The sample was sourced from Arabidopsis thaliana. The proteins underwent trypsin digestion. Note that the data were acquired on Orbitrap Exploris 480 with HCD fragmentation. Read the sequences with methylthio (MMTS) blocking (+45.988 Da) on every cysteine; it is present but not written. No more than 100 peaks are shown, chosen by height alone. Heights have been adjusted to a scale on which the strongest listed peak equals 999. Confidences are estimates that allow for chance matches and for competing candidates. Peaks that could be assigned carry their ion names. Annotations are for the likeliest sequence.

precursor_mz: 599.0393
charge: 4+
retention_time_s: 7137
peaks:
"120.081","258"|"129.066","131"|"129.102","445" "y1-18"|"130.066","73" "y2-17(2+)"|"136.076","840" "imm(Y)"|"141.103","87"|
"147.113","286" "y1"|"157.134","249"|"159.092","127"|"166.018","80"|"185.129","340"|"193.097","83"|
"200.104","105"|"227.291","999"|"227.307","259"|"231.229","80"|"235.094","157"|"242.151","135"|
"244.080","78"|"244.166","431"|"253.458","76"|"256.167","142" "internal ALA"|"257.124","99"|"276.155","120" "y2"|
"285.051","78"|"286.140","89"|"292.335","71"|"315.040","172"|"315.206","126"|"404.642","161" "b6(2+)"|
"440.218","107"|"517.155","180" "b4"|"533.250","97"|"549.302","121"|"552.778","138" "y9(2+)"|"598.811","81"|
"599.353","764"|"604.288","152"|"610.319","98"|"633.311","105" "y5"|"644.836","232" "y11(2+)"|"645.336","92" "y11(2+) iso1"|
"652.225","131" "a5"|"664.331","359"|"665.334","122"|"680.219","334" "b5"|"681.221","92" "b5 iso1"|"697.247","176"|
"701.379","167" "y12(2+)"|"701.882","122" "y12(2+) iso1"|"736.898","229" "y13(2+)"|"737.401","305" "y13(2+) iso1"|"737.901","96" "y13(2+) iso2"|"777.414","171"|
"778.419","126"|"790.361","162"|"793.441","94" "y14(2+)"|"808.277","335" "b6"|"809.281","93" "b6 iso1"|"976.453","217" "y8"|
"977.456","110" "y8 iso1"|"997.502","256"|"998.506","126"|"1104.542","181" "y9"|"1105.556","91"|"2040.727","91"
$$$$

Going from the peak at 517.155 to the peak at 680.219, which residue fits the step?
Here the gap is 163.064, a match for tyrosine (Y) with its residue mass of 163.063.

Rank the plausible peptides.
HETCYQIALAIKDEVEDLEK - near certain